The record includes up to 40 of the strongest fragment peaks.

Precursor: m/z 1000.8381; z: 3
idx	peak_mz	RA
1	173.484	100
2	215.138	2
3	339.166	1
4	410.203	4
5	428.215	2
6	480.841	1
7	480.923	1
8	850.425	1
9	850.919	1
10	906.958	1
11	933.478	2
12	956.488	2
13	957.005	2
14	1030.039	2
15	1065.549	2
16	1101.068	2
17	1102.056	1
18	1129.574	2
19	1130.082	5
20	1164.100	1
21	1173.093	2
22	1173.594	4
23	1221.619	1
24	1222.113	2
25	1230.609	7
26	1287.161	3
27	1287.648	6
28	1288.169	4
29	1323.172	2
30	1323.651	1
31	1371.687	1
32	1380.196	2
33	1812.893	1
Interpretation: ELGGAIDSGAAFVLEQATSHISNSTQAAVR (confidence 90%)
Modifications: none
Molecular formula: C127H206N38O46
Monoisotopic mass: 2999.4948 Da
Precursor mass error: -0.8 ppm
Explained intensity: 29%
Bonds covered: 12 of 29
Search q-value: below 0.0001
Stretches of unproven order: E1-A5, E15-A17, T18-I21, S22-R30
Fragment assignments:
y9 933.48
y13 1371.69
y16^2+ +EQA 850.43
y17 +L 1812.89
y17^2+ 906.96
y18^2+ +V 956.49
y19^2+ +F 1030.04
y20^2+ +A 1065.55
y21^2+ +A 1101.07
y22^2+ +G 1129.57
y23^2+ +S 1173.09
y24^2+ +D 1230.61
y25^2+ +I 1287.16
b5 428.22
y23-H2O^2+ 1164.10
y24-H2O^2+ 1221.62
y24-NH3^2+ 1222.11
b4-H2O 339.17
b5-H2O 410.20
a2 215.14
y22^2+ iso1 1130.08
y23^2+ iso1 1173.59

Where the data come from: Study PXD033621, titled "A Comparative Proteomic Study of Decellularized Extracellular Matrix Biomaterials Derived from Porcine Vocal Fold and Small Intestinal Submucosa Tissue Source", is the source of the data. Biological source: Sus scrofa. Experimental condition: material: vocal fold; treatment: decellularized. The proteins were cleaved with trypsin. The peptides were measured on Orbitrap Fusion.